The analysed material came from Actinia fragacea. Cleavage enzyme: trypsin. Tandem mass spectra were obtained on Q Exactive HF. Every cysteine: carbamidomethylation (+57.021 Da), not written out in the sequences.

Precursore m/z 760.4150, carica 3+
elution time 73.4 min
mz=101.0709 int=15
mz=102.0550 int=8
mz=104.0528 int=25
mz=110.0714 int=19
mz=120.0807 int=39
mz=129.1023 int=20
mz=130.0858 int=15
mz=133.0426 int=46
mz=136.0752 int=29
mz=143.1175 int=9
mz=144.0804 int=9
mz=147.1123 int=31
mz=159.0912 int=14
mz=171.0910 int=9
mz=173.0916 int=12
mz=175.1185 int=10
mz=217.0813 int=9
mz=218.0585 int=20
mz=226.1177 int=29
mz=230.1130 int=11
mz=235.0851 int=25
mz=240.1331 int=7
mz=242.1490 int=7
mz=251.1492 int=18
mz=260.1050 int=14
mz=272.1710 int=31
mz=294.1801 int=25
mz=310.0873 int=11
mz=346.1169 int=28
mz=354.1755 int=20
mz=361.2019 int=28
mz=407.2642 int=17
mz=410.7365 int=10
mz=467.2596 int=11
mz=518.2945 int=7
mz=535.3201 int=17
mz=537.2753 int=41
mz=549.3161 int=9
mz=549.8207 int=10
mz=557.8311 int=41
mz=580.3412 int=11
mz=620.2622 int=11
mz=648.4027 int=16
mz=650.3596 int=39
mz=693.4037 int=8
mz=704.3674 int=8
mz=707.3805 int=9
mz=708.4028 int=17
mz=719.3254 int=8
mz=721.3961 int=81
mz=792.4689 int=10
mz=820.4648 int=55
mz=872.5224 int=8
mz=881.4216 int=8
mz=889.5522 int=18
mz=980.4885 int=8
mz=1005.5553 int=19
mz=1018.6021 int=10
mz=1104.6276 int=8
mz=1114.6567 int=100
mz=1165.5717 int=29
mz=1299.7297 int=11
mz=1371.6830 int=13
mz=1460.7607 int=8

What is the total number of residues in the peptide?
Peptide length = 20 residues.

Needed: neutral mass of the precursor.
The m/z less the proton mass (1.00728), all multiplied by 3, is 2278.223 Da.

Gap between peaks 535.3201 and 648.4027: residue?
The spacing of 113.0826 matches leucine or isoleucine (L/I), whose residue mass is 113.0841.

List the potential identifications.
HLTNAIAVCGQPQQLLQLFK (prob. 0.99)

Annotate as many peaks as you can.
101.0709 Imm-Q; 110.0714 Imm-H; 120.0807 Imm-F; 129.1023 y1-H2O; 130.0858 y1-NH3; 133.0426 Imm-C(cam); 147.1123 y1; 218.0585 internal CG; 226.1177 internal QP; 242.1490 internal QL; 251.1492 b2; 260.1050 internal VC; 294.1801 y2; 346.1169 internal CGQ; 354.1755 internal QPQ; 361.2019 b7 2+; 407.2642 y3; 410.7365 b8 2+; 467.2596 internal PQQL; 518.2945 y4-NH3; 535.3201 y4; 537.2753 b5; 549.3161 y9-NH3 2+; 549.8207 y9-NH3 2+ isotope; 557.8311 y9 2+; 580.3412 internal PQQLL; 648.4027 y5; 650.3596 b6; 693.4037 a7; 704.3674 b7-NH3; 708.4028 internal PQQLLQ; 721.3961 b7; 792.4689 a8; 820.4648 b8; 872.5224 y7-NH3; 889.5522 y7; 980.4885 b9; 1114.6567 y9; 1165.5717 b11; 1299.7297 y11

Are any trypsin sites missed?
It has none.

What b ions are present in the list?
b2, b5, b6, b7, b8, b9 and b11.

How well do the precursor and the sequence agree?
Referenced to the computed m/z of 760.4158, the error is -1.1 ppm.

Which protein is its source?
Mitochondrial import receptor subunit TOM20 homolog (LOC116288378, A0A6P8HEL8, Actinia tenebrosa), residues 97 to 116.